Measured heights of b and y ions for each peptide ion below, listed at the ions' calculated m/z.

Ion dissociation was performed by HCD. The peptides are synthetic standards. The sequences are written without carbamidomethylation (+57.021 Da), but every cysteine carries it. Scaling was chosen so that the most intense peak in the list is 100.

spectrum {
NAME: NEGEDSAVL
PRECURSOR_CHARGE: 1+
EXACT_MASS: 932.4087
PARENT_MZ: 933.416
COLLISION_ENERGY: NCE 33
ProductMz & Rel. Int. & annotation \\
244.093 & 100 & b2 \\
301.114 & 34 & b3 \\
430.157 & 26 & b4 \\
545.184 & 19 & b5 \\
632.216 & 17 & b6 \\
703.253 & 21 & b7 \\
}

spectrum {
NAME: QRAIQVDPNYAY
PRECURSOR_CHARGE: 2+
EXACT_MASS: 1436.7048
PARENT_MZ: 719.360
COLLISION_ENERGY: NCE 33
ProductMz & Rel. Int. & annotation \\
182.081 & 13 & y1 \\
253.118 & 9 & y2 \\
285.167 & 2 & b2 \\
356.204 & 2 & b3 \\
406.225 & 6 & b7++ \\
454.751 & 4 & b8++ \\
469.288 & 7 & b4 \\
511.773 & 5 & b9++ \\
593.304 & 12 & b10++ \\
597.347 & 13 & b5 \\
627.277 & 4 & y5 \\
696.415 & 21 & b6 \\
811.442 & 100 & b7 \\
1022.538 & 46 & b9 \\
1185.601 & 7 & b10 \\
1256.638 & 3 & b11 \\
}

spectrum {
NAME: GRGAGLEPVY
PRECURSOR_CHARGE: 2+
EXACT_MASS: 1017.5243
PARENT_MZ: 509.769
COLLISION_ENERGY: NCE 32
ProductMz & Rel. Int. & annotation \\
182.081 & 18 & y1 \\
256.651 & 1 & b6++ \\
281.150 & 3 & y2 \\
321.172 & 4 & b7++ \\
369.698 & 17 & b8++ \\
378.202 & 12 & y3 \\
399.210 & 2 & b5 \\
512.294 & 16 & b6 \\
641.337 & 100 & b7 \\
738.389 & 2 & b8 \\
837.458 & 21 & b9 \\
}

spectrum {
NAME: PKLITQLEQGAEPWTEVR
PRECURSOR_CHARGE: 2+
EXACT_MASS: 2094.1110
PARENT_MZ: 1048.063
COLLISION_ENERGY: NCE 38
ProductMz & Rel. Int. & annotation \\
175.119 & 37 & y1 \\
226.155 & 88 & b2 \\
274.187 & 49 & y2 \\
339.239 & 94 & b3 \\
403.230 & 7 & y3 \\
452.323 & 18 & b4 \\
504.278 & 10 & y4 \\
553.371 & 4 & b5 \\
681.429 & 8 & b6 \\
690.357 & 5 & y5 \\
787.410 & 100 & y6 \\
794.513 & 5 & b7 \\
916.452 & 8 & y7 \\
987.489 & 8 & y8 \\
1044.511 & 36 & y9 \\
1172.569 & 28 & y10 \\
1301.612 & 33 & y11 \\
1414.696 & 28 & y12 \\
1542.755 & 9 & y13 \\
1643.802 & 29 & y14 \\
1756.886 & 7 & y15 \\
1869.970 & 4 & y16 \\
}

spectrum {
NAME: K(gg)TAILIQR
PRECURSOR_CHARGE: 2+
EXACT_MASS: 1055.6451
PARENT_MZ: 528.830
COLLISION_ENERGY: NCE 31
ProductMz & Rel. Int. & annotation \\
175.119 & 10 & y1 \\
303.178 & 13 & y2 \\
344.193 & 11 & b2 \\
415.230 & 11 & b3 \\
416.262 & 17 & y3 \\
528.314 & 11 & b4 \\
529.346 & 66 & y4 \\
641.398 & 5 & b5 \\
642.430 & 33 & y5 \\
713.467 & 100 & y6 \\
754.482 & 3 & b6 \\
814.515 & 57 & y7 \\
}

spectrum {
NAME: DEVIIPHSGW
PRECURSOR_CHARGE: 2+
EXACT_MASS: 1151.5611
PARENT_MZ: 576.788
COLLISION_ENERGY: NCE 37
ProductMz & Rel. Int. & annotation \\
205.097 & 4 & y1 \\
245.077 & 100 & b2 \\
344.145 & 27 & b3 \\
349.151 & 2 & y3 \\
457.229 & 2 & b4 \\
486.210 & 27 & y4 \\
583.262 & 68 & y5 \\
696.346 & 13 & y6 \\
809.430 & 4 & y7 \\
908.499 & 2 & y8 \\
}

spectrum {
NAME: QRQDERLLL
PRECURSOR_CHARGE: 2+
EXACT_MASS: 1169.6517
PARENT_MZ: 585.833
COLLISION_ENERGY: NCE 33
ProductMz & Rel. Int. & annotation \\
132.102 & 11 & y1 \\
245.186 & 15 & y2 \\
285.167 & 15 & b2 \\
407.202 & 34 & b6++ \\
463.744 & 14 & b7++ \\
514.371 & 18 & y4 \\
520.286 & 49 & b8++ \\
528.253 & 88 & b4 \\
643.414 & 100 & y5 \\
657.295 & 13 & b5 \\
758.441 & 11 & y6 \\
886.499 & 30 & y7 \\
}

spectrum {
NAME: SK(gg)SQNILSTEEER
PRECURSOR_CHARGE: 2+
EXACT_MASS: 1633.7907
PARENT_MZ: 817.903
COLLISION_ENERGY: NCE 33
ProductMz & Rel. Int. & annotation \\
175.119 & 11 & y1 \\
304.162 & 15 & y2 \\
330.177 & 26 & b2 \\
417.209 & 12 & b3 \\
433.204 & 10 & y3 \\
545.268 & 3 & b4 \\
562.247 & 7 & y4 \\
659.311 & 4 & b5 \\
663.294 & 18 & y5 \\
750.326 & 67 & y6 \\
772.395 & 10 & b6 \\
774.387 & 3 & y12++ \\
863.411 & 84 & y7 \\
885.479 & 4 & b7 \\
976.495 & 28 & y8 \\
1090.537 & 39 & y9 \\
1218.596 & 27 & y10 \\
1305.628 & 100 & y11 \\
}

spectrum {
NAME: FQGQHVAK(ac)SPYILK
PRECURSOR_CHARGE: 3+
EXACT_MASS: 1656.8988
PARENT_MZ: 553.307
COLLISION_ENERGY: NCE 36
ProductMz & Rel. Int. & annotation \\
147.113 & 74 & y1 \\
260.197 & 83 & y2 \\
276.134 & 40 & b2 \\
299.640 & 10 & b5++ \\
317.202 & 9 & y5++ \\
333.156 & 2 & b3 \\
373.281 & 34 & y3 \\
469.746 & 5 & b8++ \\
513.262 & 9 & b9++ \\
536.344 & 11 & y4 \\
561.788 & 6 & b10++ \\
598.273 & 30 & b5 \\
599.353 & 39 & y10++ \\
633.397 & 80 & y5 \\
691.893 & 16 & y12++ \\
697.342 & 15 & b6 \\
720.429 & 60 & y6 \\
755.922 & 2 & y13++ \\
768.379 & 10 & b7 \\
890.535 & 32 & y7 \\
938.484 & 11 & b8 \\
961.572 & 100 & y8 \\
1025.516 & 14 & b9 \\
1060.640 & 44 & y9 \\
1197.699 & 12 & y10 \\
}

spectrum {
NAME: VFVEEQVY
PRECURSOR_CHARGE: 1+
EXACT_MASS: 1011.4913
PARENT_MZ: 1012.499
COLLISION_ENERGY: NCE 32
ProductMz & Rel. Int. & annotation \\
182.081 & 18 & y1 \\
247.144 & 100 & b2 \\
281.150 & 7 & y2 \\
346.213 & 37 & b3 \\
409.208 & 4 & y3 \\
475.255 & 28 & b4 \\
604.298 & 23 & b5 \\
732.356 & 28 & b6 \\
831.425 & 8 & b7 \\
}